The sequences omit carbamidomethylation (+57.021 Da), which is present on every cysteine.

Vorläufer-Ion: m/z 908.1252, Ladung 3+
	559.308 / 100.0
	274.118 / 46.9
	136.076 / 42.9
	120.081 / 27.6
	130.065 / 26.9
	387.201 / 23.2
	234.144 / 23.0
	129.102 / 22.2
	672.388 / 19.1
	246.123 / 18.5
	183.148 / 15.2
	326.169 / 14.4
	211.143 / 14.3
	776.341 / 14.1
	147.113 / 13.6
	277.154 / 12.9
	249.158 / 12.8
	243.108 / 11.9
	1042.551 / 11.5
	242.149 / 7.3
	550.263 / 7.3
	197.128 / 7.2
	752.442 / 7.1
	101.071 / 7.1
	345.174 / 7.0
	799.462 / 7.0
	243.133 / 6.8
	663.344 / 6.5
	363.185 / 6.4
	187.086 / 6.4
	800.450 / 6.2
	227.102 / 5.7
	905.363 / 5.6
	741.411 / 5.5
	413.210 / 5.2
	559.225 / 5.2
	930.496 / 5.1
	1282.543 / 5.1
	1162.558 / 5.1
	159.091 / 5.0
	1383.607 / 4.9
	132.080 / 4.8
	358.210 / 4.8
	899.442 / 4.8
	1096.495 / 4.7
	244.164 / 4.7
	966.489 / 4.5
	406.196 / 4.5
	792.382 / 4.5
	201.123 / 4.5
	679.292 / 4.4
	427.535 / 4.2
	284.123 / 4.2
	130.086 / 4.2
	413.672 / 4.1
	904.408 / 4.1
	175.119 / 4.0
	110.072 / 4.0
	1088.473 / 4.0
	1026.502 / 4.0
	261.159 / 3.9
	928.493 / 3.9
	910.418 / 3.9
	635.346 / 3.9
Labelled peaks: 101.071 is Q immonium, 120.081 is F immonium, 129.102 is y1-H2O, 130.086 is y1-NH3, 136.076 is Y immonium, 147.113 is y1, 159.091 is W immonium, 183.148 is internal-PI-CO, 197.128 is internal-PV, 211.143 is internal-PI, 227.102 is internal-EP, 234.144 is y2, 242.149 is internal-QL, 243.108 is internal-NQ, 243.133 is internal-LE, 246.123 is a2, 249.158 is internal-LY-CO, 261.159 is internal-IF, 274.118 is b2, 277.154 is internal-LY, 326.169 is internal-PVE, 345.174 is y3-H2O, 358.210 is internal-PIF, 363.185 is y3, 387.201 is b3, 406.196 is internal-YLE, 550.263 is b4, 559.308 is y5, 663.344 is b5, 672.388 is y6, 792.382 is b6, 800.450 is y7, 928.493 is y8, 1042.551 is y9
Putative peptide: SWLYLEPIFSSEDINQQLPVESK (99%)
PTMs: none | Monoisotopic mass: 2721.3538 Da | Mass error: +0.0 ppm | Share of listed intensity explained: 75% | Protein: Dynein axonemal heavy chain 1 (DNAH1, Q9P2D7) | Location: 1243-1265 | Protein's organism: Homo sapiens | Precursor neutral mass: 2721.354 Da

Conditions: Sample organism: Homo sapiens. Experimental condition: material: ejaculated spermatozoa. The proteins were cleaved with trypsin. Which fragmentation method? HCD.